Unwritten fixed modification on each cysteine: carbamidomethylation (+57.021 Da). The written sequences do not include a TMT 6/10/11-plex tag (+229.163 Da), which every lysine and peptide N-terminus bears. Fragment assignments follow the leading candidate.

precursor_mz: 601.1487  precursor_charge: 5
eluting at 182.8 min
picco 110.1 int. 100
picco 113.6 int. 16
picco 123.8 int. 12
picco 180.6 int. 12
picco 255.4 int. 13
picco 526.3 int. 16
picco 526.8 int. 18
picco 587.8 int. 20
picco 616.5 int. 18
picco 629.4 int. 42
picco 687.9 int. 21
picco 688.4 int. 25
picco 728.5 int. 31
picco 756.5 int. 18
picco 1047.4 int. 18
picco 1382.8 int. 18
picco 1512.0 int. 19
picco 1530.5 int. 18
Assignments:
587.8,y8(2+)
687.9,y10(2+)
1512.0,y11
756.5,y11(2+)
629.4,b3
728.5,b4
526.3,b7(2+)
110.1,imm H
Likeliest peptide: VWNVHSVLNVLHSLVDKSNINR 90%
Molecular formula: C129[13C]8H223N37[15N]2O36 | Mass error: +1.5 ppm | Source protein: Eukaryotic translation initiation factor 3 subunit L (Eif3l, Q8QZY1) | Residues: 221-242 | Taxon: Mus musculus

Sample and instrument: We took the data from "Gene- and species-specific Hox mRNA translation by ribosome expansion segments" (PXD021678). The biological material was derived from Mus musculus. Sample conditions: strain: FVB; material: embryo lysate; time: embryonic day 11.5; extract: 4xS1m aptamer RNA pulldown, RNase A eluate. Enzymatic digestion was performed using trypsin. Acquired on LTQ Orbitrap Elite with HCD. Fragments were measured at unit resolution, so match them within 0.5 m/z.